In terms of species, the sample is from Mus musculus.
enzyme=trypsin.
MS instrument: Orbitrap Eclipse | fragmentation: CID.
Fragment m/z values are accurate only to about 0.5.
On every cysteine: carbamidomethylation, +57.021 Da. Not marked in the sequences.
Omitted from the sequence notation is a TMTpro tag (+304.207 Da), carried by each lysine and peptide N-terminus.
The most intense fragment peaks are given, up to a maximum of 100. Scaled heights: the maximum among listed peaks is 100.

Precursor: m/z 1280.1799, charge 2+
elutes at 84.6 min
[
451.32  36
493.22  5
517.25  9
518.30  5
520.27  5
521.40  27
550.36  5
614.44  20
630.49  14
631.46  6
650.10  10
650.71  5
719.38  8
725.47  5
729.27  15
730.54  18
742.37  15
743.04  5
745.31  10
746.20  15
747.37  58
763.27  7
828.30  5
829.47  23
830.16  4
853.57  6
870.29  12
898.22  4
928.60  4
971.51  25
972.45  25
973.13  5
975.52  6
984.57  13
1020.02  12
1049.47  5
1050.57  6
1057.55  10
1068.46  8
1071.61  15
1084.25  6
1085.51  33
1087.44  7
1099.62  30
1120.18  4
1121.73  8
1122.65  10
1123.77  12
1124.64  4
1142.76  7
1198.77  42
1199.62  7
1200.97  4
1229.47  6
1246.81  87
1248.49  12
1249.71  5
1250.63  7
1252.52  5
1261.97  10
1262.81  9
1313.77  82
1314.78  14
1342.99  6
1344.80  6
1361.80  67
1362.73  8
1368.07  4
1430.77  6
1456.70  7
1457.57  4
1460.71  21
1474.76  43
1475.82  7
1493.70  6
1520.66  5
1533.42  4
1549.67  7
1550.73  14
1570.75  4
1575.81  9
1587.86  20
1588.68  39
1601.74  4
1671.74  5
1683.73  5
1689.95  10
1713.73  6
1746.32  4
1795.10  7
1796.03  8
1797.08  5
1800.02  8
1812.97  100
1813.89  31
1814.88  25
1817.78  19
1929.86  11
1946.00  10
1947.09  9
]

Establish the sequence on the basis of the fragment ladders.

Precursor m/z 1280.1799, charge 2+, neutral mass 2558.345 Da.

y series, C-terminal residue first, counted from water plus a proton (19.018):
y1 451.32: +432.30 = K(+304.21)
y2 614.44: +163.12 = Y
y3 742.37: +127.93 = Q
y4 870.29: +127.92 = Q
y5 971.51: +101.22 = T
y6 1099.62: +128.11 = Q
y7 1246.81: +147.19 = F
y8 1361.80: +114.99 = D
y9 1474.76: +112.96 = L/I
y10 1587.86: +113.10 = L/I
y12 1812.97: +225.11 = a gap that fits P + Q (order open)
Final y -> MH+: 746.38 = an unresolved gap

The b ladder begins at 1.007 (a proton) and is read from the N-terminus:
b2 521.40: +520.39 = a gap that fits D + T, or E + S, after taking off the terminal +304.21 (order open)
b4 747.37: +225.97 = a gap that fits E + P, or L/I + L/I (order open)
b 1085.51: +338.14 = an unresolved gap
b 1198.77: +113.26 = L/I
b 1313.77: +115.00 = D
b 1460.71: +146.94 = F
b 1588.68: +127.97 = Q
b 1689.95: +101.27 = T
b 1817.78: +127.83 = Q
b 1946.00: +128.22 = Q
Going from the last b ion to the whole peptide (MH+ minus water): 595.34 = a gap that fits K(+304.21) + Y (order open)

Sequence with mass gaps: <520.39><225.97><225.11>LLDFQTQQYK. L stands for leucine or isoleucine, which have the same mass.

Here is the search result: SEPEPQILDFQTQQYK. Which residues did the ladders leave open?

520.39: [TMTpro]-SE, 520.282 by calculation
225.97: PE, 226.095 by calculation
225.11: PQ, 225.111 by calculation
Peptide mass: 2558.351 Da (calculated).

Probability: 99%
Ion assignments: y(1) (451.32), a(2) (493.22), b(2) (521.40), y(2) (614.44), a(4) (719.38), y(3)-17 (725.47), b(4)-18 (729.27), y(3) (742.37), b(4) (747.37), y(4)-17 (853.57), y(4) (870.29), y(5) (971.51), y(14)(2+) (1020.02), a(7) (1057.55), b(7)-17 (1068.46), b(7) (1085.51), y(6) (1099.62), b(8) (1198.77), b(8) iso1 (1199.62), y(7) (1246.81), b(9) (1313.77), b(9) iso1 (1314.78), y(8)-17 (1344.80), y(8) (1361.80), y(8) iso1 (1362.73), y(9)-18 (1456.70), y(9)-18 iso1 (1457.57), b(10) (1460.71), y(9) (1474.76), y(9) iso1 (1475.82), y(10) (1587.86), b(11) (1588.68), b(12)-18 (1671.74), b(12) (1689.95), y(12)-18 (1795.10), y(12)-18 iso1 (1796.03), b(13)-18 (1800.02), y(12) (1812.97), y(12) iso1 (1813.89), b(13) (1817.78), b(14) (1946.00), b(14) iso1 (1947.09)